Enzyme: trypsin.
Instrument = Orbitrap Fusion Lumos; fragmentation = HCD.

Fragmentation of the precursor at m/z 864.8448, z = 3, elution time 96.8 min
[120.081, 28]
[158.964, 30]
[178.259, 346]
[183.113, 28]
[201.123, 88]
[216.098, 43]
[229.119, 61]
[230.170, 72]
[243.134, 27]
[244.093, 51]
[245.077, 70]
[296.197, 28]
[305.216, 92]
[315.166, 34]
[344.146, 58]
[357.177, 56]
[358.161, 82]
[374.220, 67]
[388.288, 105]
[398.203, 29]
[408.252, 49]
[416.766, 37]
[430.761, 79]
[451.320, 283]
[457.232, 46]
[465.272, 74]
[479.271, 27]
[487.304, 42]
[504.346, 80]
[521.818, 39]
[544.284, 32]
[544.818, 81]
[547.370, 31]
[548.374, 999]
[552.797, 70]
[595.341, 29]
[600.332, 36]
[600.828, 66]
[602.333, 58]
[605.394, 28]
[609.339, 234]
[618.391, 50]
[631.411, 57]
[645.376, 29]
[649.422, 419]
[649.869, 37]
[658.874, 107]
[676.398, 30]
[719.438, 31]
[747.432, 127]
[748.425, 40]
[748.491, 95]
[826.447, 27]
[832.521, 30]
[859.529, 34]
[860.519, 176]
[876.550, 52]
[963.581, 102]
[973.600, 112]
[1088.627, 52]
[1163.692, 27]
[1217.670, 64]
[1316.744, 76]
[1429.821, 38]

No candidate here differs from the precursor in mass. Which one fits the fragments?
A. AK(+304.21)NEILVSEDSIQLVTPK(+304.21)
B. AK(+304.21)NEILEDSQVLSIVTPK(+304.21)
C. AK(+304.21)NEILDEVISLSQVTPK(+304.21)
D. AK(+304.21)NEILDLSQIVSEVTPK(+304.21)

Final answer: C, AK(+304.21)NEILDEVISLSQVTPK(+304.21). A count of matched b and y ions gives 12 for A, 14 for B, 22 for C and 14 for D.

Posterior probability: 98%
Peak identities: 183.113 -> int(IS-H2O); 201.123 -> int(IS); 216.098 -> int(SQ); 229.119 -> int(LD); 243.134 -> int(EI); 244.093 -> int(NE); 245.077 -> int(DE); 305.216 -> tag ion; 315.166 -> int(SQV); 344.146 -> int(DEV); 357.177 -> int(NEI); 358.161 -> int(LDE); 374.220 -> b4++; 430.761 -> b5++; 451.320 -> y1; 457.232 -> int(LDEV); 487.304 -> b6++; 504.346 -> b2; 544.818 -> b7++; 548.374 -> y2; 600.332 -> b8-H2O++; 600.828 -> b8-NH3++; 609.339 -> b8++; 618.391 -> b3; 631.411 -> y3-H2O; 649.422 -> y3; 649.869 -> b9-H2O++; 658.874 -> b9++; 676.398 -> int(K(+304.21)NE); 719.438 -> a4; 747.432 -> b4; 748.491 -> y4; 832.521 -> a5; 859.529 -> y5-NH3; 860.519 -> b5; 876.550 -> y5; 963.581 -> y6; 973.600 -> b6; 1088.627 -> b7; 1163.692 -> y8; 1217.670 -> b8; 1316.744 -> b9; 1429.821 -> b10